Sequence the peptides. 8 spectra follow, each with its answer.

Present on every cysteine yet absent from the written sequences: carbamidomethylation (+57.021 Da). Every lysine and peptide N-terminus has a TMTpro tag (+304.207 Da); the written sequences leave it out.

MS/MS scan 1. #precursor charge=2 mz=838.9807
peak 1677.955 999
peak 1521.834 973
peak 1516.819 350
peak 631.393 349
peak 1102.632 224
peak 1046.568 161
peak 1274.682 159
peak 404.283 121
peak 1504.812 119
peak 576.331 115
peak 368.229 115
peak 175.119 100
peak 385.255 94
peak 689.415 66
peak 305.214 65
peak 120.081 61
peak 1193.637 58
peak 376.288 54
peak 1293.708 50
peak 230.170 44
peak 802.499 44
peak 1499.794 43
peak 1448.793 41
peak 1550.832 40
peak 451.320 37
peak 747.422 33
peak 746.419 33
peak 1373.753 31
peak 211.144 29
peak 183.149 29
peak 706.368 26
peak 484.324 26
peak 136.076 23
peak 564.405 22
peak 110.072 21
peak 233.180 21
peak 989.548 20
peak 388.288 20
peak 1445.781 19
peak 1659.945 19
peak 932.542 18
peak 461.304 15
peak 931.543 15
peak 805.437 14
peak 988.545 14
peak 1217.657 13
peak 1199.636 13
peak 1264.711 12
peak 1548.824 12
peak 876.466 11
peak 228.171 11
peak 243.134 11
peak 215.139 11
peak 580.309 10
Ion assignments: 175.119 is y1, 385.255 is y3, 484.324 is y4, 631.393 is y5, 746.419 is y6, 988.545 is y8, 404.283 is b1, 461.304 is b2, 576.331 is b3, 689.415 is b4, 802.499 is b5, 931.543 is b6, 1046.568 is b7, 1193.637 is b8, 368.229 is y3-NH3, 1199.636 is y10-NH3, 376.288 is a1, 120.081 is immonium F, 305.214 is cleaved tag
Ranking:
1. VGDILEDFVPIR | near certain, 99%
Modified residues: only the fixed ones
Precursor error: -0.1 ppm
Species: Python bivittatus
Observed mass: 1675.947 Da

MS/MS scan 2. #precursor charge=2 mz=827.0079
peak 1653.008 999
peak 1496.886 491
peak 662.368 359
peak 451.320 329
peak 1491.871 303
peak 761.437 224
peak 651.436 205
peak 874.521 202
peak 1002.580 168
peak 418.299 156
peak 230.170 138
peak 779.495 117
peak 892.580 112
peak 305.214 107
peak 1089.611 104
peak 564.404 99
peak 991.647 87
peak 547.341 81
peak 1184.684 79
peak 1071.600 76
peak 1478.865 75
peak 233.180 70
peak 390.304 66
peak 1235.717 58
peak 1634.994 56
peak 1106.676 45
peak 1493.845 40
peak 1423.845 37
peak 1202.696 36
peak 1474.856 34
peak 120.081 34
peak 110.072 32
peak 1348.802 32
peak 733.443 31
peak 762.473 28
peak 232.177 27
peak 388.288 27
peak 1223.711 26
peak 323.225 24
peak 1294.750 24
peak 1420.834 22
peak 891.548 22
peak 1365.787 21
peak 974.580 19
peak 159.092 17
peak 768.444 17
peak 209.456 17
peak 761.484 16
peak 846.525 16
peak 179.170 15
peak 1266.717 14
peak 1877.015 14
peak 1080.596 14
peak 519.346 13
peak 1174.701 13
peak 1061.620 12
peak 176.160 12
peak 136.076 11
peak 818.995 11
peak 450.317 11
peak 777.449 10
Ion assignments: 451.320 is y1, 564.404 is y2, 651.436 is y3, 779.495 is y4, 892.580 is y5, 991.647 is y6, 1106.676 is y7, 1235.717 is y8, 418.299 is b1, 547.341 is b2, 662.368 is b3, 761.437 is b4, 874.521 is b5, 1002.580 is b6, 1089.611 is b7, 1202.696 is b8, 761.484 is y4-H2O, 762.473 is y4-NH3, 1071.600 is b7-H2O, 1184.684 is b8-H2O, 390.304 is a1, 519.346 is a2, 733.443 is a4, 846.525 is a5, 974.580 is a6, 1061.620 is a7, 1174.701 is a8, 1653.008 is precursor, 305.214 is cleaved tag
Ranking:
1. LEDVLQSIK | near certain, 99%
Modified residues: only the fixed ones
Precursor error: +0.4 ppm
Species: Python bivittatus
Observed mass: 1652.001 Da

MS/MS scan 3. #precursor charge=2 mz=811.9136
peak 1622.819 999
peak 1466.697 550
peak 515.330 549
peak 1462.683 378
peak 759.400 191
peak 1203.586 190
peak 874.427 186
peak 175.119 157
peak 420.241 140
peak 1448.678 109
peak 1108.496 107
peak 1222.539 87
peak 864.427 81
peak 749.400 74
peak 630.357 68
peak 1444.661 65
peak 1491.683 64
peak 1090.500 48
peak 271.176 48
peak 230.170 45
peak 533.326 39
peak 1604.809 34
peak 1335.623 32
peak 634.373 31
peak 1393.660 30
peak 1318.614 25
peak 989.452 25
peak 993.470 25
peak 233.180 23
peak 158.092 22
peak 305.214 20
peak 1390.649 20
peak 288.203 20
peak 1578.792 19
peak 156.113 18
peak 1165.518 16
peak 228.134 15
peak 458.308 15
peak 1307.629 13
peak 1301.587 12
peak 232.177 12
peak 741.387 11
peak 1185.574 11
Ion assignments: 175.119 is y1, 288.203 is y2, 458.308 is y4, 515.330 is y5, 630.357 is y6, 759.400 is y7, 874.427 is y8, 989.452 is y9, 1090.500 is y10, 1203.586 is y11, 420.241 is b1, 533.326 is b2, 634.373 is b3, 749.400 is b4, 864.427 is b5, 993.470 is b6, 1108.496 is b7, 1165.518 is b8, 1222.539 is b9, 1335.623 is b10, 158.092 is y1-NH3, 271.176 is y2-NH3, 741.387 is y7-H2O, 1185.574 is y11-H2O, 1307.629 is a10, 1622.819 is precursor, 228.134 is internal-GGI, 305.214 is cleaved tag
Ranking:
1. DLTDDEDGGIIR | near certain, 99%
Modified residues: only the fixed ones
Precursor error: +0.4 ppm
Species: Python bivittatus
Observed mass: 1621.813 Da

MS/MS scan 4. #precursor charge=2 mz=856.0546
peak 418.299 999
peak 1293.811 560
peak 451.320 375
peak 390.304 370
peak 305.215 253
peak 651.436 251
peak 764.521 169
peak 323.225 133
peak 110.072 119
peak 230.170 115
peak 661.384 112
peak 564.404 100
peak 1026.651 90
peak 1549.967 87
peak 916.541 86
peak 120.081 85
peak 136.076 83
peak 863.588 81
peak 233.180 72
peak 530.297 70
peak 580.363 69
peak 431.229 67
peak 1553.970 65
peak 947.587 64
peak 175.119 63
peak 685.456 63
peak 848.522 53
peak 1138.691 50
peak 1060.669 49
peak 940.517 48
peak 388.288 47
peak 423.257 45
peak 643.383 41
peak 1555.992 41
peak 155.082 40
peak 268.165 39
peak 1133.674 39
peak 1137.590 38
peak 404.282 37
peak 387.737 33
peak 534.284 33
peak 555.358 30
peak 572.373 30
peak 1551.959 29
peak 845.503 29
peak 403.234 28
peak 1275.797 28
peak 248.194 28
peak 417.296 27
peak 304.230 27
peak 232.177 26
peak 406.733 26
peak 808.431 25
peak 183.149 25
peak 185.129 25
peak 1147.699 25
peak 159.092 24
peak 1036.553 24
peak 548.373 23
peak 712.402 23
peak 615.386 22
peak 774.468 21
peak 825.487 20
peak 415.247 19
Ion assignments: 451.320 is y1, 564.404 is y2, 651.436 is y3, 764.521 is y4, 863.588 is y5, 1026.651 is y6, 1293.811 is y9, 418.299 is b1, 572.373 is b3, 685.456 is b4, 848.522 is b5, 947.587 is b6, 1060.669 is b7, 1147.699 is b8, 1275.797 is y9-H2O, 390.304 is a1, 155.082 is internal-PG, 268.165 is internal-PGI, 431.229 is internal-PGIY, 530.297 is internal-PGIYV, 643.383 is internal-PGIYVL, 136.076 is immonium Y, 305.215 is cleaved tag
Ranking:
1. IPGIYVLSLK | near certain, 99%
Modified residues: only the fixed ones
Precursor error: +0.3 ppm
Species: Python bivittatus
Observed mass: 1710.095 Da

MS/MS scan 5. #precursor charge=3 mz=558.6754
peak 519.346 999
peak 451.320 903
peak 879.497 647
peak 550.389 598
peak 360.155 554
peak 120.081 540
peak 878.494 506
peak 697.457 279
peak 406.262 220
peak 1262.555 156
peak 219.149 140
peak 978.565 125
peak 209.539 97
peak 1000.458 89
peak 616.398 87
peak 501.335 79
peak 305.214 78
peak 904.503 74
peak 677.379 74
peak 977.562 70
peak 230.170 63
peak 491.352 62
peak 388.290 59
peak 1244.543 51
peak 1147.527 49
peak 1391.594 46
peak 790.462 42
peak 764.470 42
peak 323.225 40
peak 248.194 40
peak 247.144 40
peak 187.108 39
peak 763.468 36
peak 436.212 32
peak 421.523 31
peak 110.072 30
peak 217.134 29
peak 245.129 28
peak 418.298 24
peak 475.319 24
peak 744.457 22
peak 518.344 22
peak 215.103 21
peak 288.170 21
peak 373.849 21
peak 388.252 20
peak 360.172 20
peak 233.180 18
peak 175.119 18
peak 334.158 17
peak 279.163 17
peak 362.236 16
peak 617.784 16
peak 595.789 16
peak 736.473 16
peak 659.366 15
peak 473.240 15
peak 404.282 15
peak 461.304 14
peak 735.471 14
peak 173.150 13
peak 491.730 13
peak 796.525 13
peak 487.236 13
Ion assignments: 451.320 is y1, 550.389 is y2, 697.457 is y3, 796.525 is y4, 406.262 is b1, 519.346 is b2, 616.398 is b3, 763.468 is b4, 878.494 is b5, 977.562 is b6, 501.335 is b2-H2O, 491.352 is a2, 735.471 is a4, 187.108 is internal-DV-CO, 215.103 is internal-DV, 217.134 is internal-PF-CO, 219.149 is internal-VF-CO, 245.129 is internal-PF, 247.144 is internal-VF, 360.155 is internal-PFD, 473.240 is internal-LPFD, 120.081 is immonium F, 305.214 is cleaved tag
Ranking:
1. TLPFDVFVK | near certain, 99%
Modified residues: only the fixed ones
Precursor error: -0.3 ppm
Species: Python bivittatus
Observed mass: 1673.004 Da

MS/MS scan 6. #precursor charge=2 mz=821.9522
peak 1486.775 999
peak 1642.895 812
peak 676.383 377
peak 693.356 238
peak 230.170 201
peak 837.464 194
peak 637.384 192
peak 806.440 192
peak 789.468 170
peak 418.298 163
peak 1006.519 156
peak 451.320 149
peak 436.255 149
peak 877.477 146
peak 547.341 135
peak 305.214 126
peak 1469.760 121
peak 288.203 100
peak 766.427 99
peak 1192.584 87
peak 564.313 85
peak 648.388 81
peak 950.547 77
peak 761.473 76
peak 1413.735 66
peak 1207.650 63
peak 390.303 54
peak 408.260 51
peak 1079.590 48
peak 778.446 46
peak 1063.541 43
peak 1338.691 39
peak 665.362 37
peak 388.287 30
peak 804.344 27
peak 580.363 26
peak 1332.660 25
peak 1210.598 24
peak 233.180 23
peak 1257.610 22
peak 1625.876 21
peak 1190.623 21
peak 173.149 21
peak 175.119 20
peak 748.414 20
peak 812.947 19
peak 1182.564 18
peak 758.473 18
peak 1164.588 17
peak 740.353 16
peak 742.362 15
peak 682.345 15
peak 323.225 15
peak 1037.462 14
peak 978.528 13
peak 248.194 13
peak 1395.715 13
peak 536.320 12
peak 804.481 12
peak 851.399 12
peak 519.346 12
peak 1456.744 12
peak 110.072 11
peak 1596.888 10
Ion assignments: 451.320 is y1, 580.363 is y2, 637.384 is y3, 766.427 is y4, 837.464 is y5, 950.547 is y6, 1079.590 is y7, 1207.650 is y8, 436.255 is b1, 564.313 is b2, 693.356 is b3, 806.440 is b4, 877.477 is b5, 1006.519 is b6, 1063.541 is b7, 1192.584 is b8, 748.414 is y4-H2O, 1190.623 is y8-NH3, 408.260 is a1, 536.320 is a2, 665.362 is a3, 778.446 is a4, 978.528 is a6, 1164.588 is a8, 812.947 is precursor-H2O++, 1642.895 is precursor, 305.214 is cleaved tag
Ranking:
1. MQEIAEGEK | near certain, 99%
Modified residues: only the fixed ones
Precursor error: +0.3 ppm
Species: Python bivittatus
Observed mass: 1641.890 Da

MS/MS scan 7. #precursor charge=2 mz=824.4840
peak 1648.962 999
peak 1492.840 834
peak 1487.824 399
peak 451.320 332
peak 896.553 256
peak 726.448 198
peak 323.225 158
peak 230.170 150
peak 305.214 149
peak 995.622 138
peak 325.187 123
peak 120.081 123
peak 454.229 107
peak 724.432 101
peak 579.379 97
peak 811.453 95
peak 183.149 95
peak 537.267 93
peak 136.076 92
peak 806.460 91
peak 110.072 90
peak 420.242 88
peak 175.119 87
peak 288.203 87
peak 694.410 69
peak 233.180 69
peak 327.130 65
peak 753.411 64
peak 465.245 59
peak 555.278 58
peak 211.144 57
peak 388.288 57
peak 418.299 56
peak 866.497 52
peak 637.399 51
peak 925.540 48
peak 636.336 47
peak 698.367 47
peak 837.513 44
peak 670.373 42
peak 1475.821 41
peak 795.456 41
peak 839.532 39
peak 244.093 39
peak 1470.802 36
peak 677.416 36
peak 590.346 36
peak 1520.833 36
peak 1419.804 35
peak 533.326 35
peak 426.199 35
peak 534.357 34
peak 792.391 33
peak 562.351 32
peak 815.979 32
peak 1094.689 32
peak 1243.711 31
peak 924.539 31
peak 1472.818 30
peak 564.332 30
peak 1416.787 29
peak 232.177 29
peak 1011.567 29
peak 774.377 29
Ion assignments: 175.119 is y1, 288.203 is y2, 564.332 is b3, 677.416 is b4, 806.460 is b5, 815.979 is precursor-NH3++, 305.214 is cleaved tag
Ranking:
1. TSALELQLAEIR | very likely, 90%
Modified residues: only the fixed ones
Precursor error: +0.4 ppm
Species: Python bivittatus
Observed mass: 1646.953 Da

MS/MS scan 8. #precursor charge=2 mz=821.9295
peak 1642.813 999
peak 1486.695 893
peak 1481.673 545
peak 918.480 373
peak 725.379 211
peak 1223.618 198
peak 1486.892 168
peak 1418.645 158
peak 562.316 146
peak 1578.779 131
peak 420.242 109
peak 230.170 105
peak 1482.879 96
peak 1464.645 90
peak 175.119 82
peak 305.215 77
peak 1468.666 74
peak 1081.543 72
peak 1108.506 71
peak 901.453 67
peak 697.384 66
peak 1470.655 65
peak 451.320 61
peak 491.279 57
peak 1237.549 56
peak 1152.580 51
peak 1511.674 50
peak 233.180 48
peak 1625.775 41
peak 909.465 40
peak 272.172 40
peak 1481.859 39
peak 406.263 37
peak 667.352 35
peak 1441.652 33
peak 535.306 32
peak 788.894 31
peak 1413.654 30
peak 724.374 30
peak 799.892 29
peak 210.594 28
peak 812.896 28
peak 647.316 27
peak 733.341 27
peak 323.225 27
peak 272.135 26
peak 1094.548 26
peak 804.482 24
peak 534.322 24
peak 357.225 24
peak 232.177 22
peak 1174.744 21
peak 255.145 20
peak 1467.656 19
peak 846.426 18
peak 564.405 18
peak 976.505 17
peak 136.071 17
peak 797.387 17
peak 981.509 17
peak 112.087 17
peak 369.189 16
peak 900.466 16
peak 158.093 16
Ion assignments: 175.119 is y1, 272.172 is y2, 667.352 is y6, 724.374 is y7, 918.480 is y9, 1081.543 is y10, 1152.580 is y11, 1223.618 is y12, 420.242 is b1, 491.279 is b2, 562.316 is b3, 725.379 is b4, 976.505 is b7, 158.093 is y1-NH3, 255.145 is y2-NH3, 369.189 is y3-NH3, 900.466 is y9-H2O, 901.453 is y9-NH3, 534.322 is a3, 697.384 is a4, 112.087 is immonium R-NH3, 305.215 is cleaved tag
Ranking:
1. DAAYPPGPPSNPR | near certain, 99%
Modified residues: only the fixed ones
Precursor error: +0.5 ppm
Species: Python bivittatus
Observed mass: 1641.844 Da

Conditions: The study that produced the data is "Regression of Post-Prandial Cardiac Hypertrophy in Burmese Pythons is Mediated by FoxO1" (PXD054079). Taxonomy: Python bivittatus. Proteins were digested with trypsin. Note that the instrument was Q Exactive HF-X. The peak lists were processed by MaxQuant, which moves fragments of known charge to their 1+ m/z.